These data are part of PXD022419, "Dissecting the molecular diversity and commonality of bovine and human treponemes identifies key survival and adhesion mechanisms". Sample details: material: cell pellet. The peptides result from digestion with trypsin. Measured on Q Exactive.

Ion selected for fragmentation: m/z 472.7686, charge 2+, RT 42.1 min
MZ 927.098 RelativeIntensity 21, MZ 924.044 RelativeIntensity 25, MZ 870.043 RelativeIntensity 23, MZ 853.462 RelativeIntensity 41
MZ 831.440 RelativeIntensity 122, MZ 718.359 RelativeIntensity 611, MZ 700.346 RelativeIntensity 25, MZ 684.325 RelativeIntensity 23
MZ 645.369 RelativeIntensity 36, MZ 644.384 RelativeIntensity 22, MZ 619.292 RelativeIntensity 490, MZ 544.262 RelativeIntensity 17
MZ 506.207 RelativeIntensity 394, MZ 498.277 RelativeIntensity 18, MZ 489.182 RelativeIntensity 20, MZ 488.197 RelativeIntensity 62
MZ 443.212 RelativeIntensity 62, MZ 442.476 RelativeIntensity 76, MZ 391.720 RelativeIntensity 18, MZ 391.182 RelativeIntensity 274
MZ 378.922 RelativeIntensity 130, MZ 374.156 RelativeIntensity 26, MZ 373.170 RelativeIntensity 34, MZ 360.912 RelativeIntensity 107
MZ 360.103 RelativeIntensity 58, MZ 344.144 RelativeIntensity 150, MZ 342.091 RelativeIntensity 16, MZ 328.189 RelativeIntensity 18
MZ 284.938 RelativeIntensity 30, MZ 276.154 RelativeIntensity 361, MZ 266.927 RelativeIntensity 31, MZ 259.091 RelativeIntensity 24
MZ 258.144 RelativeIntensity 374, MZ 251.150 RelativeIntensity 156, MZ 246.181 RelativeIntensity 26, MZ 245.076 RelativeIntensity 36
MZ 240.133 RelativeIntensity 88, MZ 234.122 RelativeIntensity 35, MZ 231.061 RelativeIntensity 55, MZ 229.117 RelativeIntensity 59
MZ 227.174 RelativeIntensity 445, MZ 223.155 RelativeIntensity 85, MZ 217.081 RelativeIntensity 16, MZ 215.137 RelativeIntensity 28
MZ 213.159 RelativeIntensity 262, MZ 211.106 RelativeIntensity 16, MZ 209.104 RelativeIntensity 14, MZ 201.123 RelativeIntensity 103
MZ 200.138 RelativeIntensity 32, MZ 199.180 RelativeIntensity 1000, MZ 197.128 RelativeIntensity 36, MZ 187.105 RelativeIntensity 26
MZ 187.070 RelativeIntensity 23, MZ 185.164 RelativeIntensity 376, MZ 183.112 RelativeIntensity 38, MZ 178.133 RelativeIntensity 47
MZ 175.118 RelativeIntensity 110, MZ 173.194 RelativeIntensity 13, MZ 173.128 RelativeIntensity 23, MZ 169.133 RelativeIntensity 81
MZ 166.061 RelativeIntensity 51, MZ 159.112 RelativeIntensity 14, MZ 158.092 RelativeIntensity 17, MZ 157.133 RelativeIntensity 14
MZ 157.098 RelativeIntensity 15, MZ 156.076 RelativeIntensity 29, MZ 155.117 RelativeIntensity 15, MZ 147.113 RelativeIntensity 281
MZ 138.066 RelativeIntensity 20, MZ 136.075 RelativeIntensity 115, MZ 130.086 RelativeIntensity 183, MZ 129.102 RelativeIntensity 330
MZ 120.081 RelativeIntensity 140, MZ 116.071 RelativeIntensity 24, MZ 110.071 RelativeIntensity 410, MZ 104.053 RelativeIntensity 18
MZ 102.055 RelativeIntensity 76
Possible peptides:
- ILVIDDEK, probability 99%
Modifications: none
Molecular formula: C42H73N9O15
Calculated mass: 943.5226 Da
Explained intensity: 72%
Bonds covered: 7 of 7
Neutral mass: 943.523 Da
Fragment matches: 147.113 y1 | 276.154 y2 | 391.182 y3 | 506.207 y4 | 619.292 y5 | 718.359 y6 | 831.440 y7 | 227.174 b2 | 129.102 y1-18 | 130.086 y1-17 | 258.144 y2-18 | 373.170 y3-18 | 374.156 y3-17 | 488.197 y4-18 | 489.182 y4-17 | 700.346 y6-18 | 199.180 a2 | 185.164 internal LV-28 | 201.123 internal ID-28 | 213.159 internal LV | 217.081 internal DE-28 | 229.117 internal ID | 231.061 internal DD | 245.076 internal DE | 342.091 internal DDE-18 | 344.144 internal IDD | 360.103 internal DDE | 443.212 internal VIDD | 102.055 imm(E)